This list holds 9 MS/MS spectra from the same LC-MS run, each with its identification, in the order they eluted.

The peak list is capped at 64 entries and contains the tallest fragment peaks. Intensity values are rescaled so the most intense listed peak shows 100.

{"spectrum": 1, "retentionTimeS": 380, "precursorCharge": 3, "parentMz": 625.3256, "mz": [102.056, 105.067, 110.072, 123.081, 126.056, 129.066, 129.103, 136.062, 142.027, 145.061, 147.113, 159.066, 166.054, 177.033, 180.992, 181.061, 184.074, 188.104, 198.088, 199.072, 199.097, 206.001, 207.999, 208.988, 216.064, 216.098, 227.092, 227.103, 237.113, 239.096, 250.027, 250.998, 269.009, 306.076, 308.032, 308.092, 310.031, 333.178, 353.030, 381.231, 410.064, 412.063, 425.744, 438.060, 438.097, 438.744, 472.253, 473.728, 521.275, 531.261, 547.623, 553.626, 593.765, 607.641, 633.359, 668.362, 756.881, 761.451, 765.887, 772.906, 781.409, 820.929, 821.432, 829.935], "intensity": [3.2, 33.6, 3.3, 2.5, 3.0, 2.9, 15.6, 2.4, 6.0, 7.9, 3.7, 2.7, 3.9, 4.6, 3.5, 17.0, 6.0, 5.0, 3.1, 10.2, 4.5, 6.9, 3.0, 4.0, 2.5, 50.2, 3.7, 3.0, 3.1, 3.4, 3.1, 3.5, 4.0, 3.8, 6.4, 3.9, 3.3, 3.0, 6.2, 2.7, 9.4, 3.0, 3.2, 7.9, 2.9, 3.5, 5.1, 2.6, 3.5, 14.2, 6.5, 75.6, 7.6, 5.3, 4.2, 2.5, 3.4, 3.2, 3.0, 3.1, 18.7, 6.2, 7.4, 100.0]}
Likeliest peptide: SQPPEKTTEDKATKGEK
Certainty: 0.99
Labelled peaks: 102.056 E immonium, 129.103 y1-H2O, 147.113 y1, 188.104 a2, 198.088 b2-H2O, 199.072 b2-NH3, 216.098 b2, 227.103 int. PE, 333.178 y3, 381.231 y7^2+, 438.744 y8^2+, 521.275 y14^3+, 553.626 y15^3+, 633.359 y6, 668.362 y12^2+, 761.451 y7, 781.409 y14^2+, 820.929 y15-H2O^2+, 821.432 y15-H2O^2+ 13C, 829.935 y15^2+

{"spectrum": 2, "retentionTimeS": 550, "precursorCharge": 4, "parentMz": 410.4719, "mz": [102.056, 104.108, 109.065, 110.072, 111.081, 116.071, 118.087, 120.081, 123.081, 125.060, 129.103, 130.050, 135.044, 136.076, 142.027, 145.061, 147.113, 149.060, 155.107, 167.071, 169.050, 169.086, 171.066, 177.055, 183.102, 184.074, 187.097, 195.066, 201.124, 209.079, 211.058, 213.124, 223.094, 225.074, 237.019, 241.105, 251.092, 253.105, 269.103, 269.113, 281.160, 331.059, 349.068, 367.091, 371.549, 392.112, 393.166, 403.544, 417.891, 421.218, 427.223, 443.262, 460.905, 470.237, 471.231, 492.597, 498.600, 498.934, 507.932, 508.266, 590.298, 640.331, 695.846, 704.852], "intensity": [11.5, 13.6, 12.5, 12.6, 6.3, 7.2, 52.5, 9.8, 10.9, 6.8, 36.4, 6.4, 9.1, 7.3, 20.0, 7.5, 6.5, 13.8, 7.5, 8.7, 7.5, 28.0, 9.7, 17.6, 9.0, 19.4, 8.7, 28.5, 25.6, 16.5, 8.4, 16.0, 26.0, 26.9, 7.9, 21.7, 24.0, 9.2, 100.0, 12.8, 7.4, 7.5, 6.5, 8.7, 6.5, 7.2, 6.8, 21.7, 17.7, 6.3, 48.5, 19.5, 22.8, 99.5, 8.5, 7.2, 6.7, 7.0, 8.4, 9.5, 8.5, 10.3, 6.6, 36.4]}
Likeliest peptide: RENAKAKTDHGAEIV
Certainty: 0.90
Labelled peaks: 102.056 E immonium, 110.072 H immonium, 118.087 y1, 403.544 b11^3+, 427.223 b12^3+, 470.237 b13^3+, 471.231 b4, 507.932 b14^3+, 508.266 b14^3+ 13C, 640.331 b12^2+, 695.846 b13-H2O^2+, 704.852 b13^2+

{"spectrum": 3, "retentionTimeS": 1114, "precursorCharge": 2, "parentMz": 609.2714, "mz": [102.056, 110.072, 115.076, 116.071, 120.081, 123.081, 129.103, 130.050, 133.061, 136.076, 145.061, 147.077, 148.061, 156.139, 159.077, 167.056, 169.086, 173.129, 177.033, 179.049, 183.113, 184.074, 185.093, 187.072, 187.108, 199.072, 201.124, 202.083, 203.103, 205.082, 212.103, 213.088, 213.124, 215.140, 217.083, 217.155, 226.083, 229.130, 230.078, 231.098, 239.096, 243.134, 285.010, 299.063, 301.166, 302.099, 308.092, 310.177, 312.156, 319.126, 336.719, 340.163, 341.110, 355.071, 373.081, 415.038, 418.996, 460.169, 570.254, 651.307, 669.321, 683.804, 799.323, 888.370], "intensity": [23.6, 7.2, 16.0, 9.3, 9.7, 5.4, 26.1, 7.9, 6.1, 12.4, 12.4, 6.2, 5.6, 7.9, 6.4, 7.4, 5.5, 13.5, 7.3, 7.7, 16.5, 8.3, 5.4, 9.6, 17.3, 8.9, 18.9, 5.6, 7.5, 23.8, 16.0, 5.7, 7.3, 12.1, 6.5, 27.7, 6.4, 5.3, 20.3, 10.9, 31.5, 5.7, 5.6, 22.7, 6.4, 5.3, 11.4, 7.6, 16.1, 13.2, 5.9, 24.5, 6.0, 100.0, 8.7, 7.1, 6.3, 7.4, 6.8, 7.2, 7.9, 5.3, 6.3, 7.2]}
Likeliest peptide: LSEPNQTENDA
Certainty: 0.99
Labelled peaks: 102.056 E immonium, 173.129 a2, 183.113 b2-H2O, 187.072 y2-H2O, 201.124 b2, 205.082 y2, 302.099 y3-NH3, 312.156 b3-H2O, 319.126 y3, 651.307 b6-H2O, 669.321 b6, 888.370 y8

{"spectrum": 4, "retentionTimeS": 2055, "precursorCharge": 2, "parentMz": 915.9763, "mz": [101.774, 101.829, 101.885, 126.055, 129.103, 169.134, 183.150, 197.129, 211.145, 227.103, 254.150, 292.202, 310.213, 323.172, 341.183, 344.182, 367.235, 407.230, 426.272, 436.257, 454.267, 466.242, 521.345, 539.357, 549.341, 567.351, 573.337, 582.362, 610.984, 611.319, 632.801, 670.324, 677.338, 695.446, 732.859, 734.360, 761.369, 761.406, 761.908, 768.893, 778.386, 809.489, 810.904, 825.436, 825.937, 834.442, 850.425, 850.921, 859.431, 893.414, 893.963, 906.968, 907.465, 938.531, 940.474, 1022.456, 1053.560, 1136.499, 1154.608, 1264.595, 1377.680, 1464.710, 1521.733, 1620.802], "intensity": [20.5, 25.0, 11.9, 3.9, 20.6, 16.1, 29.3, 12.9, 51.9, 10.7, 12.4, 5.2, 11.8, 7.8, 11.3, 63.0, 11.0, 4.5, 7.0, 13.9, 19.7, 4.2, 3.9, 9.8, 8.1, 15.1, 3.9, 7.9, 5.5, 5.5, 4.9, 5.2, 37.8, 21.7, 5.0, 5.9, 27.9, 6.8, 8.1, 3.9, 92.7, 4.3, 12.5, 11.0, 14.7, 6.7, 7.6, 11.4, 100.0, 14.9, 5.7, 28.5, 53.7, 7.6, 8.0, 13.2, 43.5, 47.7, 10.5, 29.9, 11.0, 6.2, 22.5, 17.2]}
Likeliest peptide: IPVGSLKNEDTPNRQY
Certainty: 0.99
Labelled peaks: 169.134 int. PV-CO, 183.150 a2, 197.129 int. PV, 211.145 b2, 254.150 int. PVG, 292.202 b3-H2O, 310.213 b3, 341.183 int. PVGS, 367.235 b4, 426.272 a5, 436.257 b5-H2O, 454.267 b5, 466.242 y3, 539.357 a6, 549.341 b6-H2O, 567.351 b6, 582.362 int. PVGSLK, 632.801 y10^2+, 677.338 y5, 695.446 b7, 732.859 y12^2+, 761.369 y13^2+, 761.406 b14^2+, 761.908 b14^2+ 13C, 778.386 y6, 809.489 b8, 810.904 y14^2+, 825.436 b15^2+, 825.937 b15^2+ 13C, 850.425 y15-H2O^2+, 850.921 y15-NH3^2+, 859.431 y15^2+, 893.414 y7, 906.968 precursor-H2O^2+, 907.465 precursor-NH3^2+, 938.531 b9, 1022.456 y8, 1053.560 b10, 1136.499 y9, 1154.608 b11, 1264.595 y10, 1377.680 y11, 1464.710 y12, 1521.733 y13, 1620.802 y14

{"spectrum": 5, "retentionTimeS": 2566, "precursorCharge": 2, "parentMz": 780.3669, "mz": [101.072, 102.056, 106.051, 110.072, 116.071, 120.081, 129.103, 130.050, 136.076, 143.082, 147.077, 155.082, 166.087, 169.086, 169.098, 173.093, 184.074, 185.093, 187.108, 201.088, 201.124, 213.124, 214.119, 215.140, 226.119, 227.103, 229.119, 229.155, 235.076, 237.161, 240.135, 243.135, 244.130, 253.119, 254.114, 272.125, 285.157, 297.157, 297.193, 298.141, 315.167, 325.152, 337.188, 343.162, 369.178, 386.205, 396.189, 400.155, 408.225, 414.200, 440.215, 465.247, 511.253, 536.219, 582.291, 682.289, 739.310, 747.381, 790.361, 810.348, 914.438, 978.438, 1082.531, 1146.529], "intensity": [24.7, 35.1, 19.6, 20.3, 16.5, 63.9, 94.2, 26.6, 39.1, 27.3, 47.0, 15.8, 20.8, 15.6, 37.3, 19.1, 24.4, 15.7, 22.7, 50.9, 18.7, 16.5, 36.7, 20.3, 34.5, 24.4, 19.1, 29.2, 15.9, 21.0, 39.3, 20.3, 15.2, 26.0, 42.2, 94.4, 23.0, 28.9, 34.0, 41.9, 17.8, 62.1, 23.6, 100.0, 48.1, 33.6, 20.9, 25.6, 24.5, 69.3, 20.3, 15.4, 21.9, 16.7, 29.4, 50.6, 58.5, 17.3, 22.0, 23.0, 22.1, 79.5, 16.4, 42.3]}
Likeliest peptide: EAAAAPAPAAGPGQM(+15.99)SF
Certainty: 0.99
Labelled peaks: 101.072 Q immonium, 102.056 a1, 120.081 F immonium, 143.082 int. AA, 155.082 int. GP, 166.087 y1, 169.098 int. AP, 173.093 a2, 201.088 b2, 214.119 int. AAA, 226.119 int. AGP, 235.076 int. M(+15.99)S, 240.135 int. AAP, 244.130 a3, 253.119 y2, 254.114 b3-H2O, 272.125 b3, 285.157 int. AAAA, 297.157 int. PAAG, 315.167 a4, 325.152 b4-H2O, 337.188 int. APAP, 343.162 b4, 386.205 a5, 396.189 b5-H2O, 400.155 y3, 408.225 int. PAPAA, 414.200 b5, 465.247 int. PAPAAG, 511.253 b6, 582.291 b7, 682.289 y6, 739.310 y7, 810.348 y8, 914.438 y10-CH4SO, 978.438 y10, 1082.531 y12-CH4SO, 1146.529 y12

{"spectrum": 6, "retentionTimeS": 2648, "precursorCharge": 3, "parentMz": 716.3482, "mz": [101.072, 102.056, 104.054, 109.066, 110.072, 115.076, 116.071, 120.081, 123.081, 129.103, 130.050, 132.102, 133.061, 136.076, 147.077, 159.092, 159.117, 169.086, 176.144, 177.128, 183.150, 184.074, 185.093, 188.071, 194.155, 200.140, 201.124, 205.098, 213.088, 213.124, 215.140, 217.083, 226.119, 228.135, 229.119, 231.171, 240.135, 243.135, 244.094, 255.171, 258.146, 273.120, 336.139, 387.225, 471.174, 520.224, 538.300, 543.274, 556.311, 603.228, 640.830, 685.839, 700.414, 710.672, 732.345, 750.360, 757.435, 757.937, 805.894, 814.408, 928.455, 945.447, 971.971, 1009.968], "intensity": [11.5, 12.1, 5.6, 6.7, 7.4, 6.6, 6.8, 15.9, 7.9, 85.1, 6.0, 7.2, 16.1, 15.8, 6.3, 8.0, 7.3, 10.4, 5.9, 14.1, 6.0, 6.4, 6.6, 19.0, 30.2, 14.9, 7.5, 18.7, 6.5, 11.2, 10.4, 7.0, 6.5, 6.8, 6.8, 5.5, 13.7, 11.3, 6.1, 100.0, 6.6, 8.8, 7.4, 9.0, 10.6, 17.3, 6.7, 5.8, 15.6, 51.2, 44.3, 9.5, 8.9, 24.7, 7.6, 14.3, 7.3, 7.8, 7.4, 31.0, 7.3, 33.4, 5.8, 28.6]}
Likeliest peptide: KESTENAPRTRLEDPSMW
Certainty: 0.90
Labelled peaks: 102.056 E immonium, 104.054 M immonium, 159.092 W immonium, 205.098 y1, 240.135 b2-H2O, 258.146 b2, 336.139 y2, 520.224 y4, 685.839 y11-NH3^2+, 710.672 precursor-NH3^3+, 805.894 b14-NH3^2+, 814.408 b14^2+, 945.447 y16^2+, 971.971 b17^2+, 1009.968 y17^2+

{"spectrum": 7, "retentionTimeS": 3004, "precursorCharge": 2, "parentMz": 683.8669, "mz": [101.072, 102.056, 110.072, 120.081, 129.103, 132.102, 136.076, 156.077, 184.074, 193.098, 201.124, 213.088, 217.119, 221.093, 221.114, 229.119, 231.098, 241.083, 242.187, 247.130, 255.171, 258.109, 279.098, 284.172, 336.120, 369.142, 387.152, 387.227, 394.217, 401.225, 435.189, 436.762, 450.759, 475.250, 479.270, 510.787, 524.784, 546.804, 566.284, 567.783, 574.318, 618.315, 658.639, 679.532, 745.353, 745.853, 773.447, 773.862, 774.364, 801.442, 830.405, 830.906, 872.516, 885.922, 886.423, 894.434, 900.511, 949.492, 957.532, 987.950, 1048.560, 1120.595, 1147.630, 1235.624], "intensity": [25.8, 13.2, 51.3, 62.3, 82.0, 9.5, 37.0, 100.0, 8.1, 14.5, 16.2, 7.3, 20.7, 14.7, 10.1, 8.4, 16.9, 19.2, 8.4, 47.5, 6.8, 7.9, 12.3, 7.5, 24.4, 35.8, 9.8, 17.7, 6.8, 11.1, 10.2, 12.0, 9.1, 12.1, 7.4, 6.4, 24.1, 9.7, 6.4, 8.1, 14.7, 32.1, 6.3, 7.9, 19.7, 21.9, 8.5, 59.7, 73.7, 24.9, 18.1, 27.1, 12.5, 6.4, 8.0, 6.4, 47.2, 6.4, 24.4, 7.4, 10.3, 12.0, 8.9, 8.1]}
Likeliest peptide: RKGMNTLVGYDL
Certainty: 0.90
Labelled peaks: 132.102 y1, 136.076 Y immonium, 229.119 y2-H2O, 247.130 y2, 336.120 int. GYD, 401.225 b7^2+, 435.189 int. VGYD, 450.759 b8^2+, 479.270 b9^2+, 566.284 y5, 618.315 b11^2+, 773.447 a7, 801.442 b7, 872.516 a8, 900.511 b8, 957.532 b9, 1120.595 b10, 1235.624 b11

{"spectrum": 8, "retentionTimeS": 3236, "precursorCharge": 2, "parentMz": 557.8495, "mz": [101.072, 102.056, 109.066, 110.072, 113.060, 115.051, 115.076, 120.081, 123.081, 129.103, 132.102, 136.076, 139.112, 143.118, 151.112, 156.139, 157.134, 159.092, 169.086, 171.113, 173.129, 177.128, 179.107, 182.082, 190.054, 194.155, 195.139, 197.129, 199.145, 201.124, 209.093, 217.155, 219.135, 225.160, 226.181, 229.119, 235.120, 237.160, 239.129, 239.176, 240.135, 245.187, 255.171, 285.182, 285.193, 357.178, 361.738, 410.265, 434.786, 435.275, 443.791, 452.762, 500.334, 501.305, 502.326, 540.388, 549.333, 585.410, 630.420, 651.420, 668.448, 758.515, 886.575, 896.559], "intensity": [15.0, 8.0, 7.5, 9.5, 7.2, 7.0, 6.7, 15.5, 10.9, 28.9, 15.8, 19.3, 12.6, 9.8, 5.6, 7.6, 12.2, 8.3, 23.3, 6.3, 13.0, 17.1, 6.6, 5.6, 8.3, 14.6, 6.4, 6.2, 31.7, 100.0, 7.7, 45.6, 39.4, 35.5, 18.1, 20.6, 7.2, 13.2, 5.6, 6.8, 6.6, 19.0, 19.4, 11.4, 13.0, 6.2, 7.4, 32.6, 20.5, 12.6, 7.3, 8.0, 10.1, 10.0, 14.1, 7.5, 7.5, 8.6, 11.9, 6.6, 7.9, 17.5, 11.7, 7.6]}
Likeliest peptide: DIQKKLGISL
Certainty: 0.99
Labelled peaks: 101.072 Q immonium, 132.102 y1, 201.124 a2, 219.135 y2, 229.119 b2, 357.178 b3, 434.786 y8-H2O^2+, 435.275 y8-NH3^2+, 443.791 y8^2+, 500.334 y9^2+, 502.326 y5, 549.333 precursor-NH3^2+, 630.420 y6, 758.515 y7, 886.575 y8, 896.559 b8

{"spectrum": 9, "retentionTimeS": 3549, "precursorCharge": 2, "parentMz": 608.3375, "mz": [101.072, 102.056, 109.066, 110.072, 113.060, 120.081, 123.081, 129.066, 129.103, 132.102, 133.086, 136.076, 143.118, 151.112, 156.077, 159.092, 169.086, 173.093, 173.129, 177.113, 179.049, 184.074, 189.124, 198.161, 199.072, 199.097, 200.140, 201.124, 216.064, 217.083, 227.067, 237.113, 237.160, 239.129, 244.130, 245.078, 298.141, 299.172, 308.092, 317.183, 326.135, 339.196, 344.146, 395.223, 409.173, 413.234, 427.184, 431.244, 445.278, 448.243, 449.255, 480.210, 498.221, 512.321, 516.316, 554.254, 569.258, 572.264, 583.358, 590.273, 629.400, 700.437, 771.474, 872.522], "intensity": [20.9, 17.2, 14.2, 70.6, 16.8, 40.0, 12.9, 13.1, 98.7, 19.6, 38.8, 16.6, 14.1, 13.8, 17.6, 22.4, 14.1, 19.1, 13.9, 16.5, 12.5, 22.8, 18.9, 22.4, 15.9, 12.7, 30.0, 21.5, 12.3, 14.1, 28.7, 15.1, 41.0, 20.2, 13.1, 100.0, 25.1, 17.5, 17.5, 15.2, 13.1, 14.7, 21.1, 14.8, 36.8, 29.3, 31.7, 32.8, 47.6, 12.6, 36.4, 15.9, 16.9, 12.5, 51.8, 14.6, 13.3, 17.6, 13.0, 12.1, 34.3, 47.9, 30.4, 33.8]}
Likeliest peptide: EDVTAALAKQGL
Certainty: 0.99
Labelled peaks: 101.072 Q immonium, 102.056 a1, 132.102 y1, 189.124 y2, 217.083 a2, 227.067 b2-H2O, 244.130 int. TAA, 245.078 b2, 299.172 y3-H2O, 317.183 y3, 326.135 b3-H2O, 344.146 b3, 427.184 b4-H2O, 445.278 y4, 498.221 b5-H2O, 516.316 y5, 569.258 b6-H2O, 629.400 y6, 700.437 y7, 771.474 y8, 872.522 y9

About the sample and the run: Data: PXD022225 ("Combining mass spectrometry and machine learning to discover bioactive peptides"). Sample species: Mus musculus. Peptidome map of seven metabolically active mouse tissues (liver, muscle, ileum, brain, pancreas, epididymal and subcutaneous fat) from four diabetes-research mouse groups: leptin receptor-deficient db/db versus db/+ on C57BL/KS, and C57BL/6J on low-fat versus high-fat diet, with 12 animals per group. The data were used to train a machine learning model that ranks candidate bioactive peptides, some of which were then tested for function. Heat-stabilized tissue extracted with 0.5% acetic acid or 6 M urea, 10 kDa MWCO filtration, C8 StageTips, no reduction/alkylation; nano-LC C18 160 min gradient on Q Exactive/QE HF, top6 HCD DDA. Experimental condition: material: brain; strain: C57BL/KS; genotype: Lepr db/+; health: lean control; time: age 15 weeks. Enzyme: none (no digestion step). Fragmentation | HCD.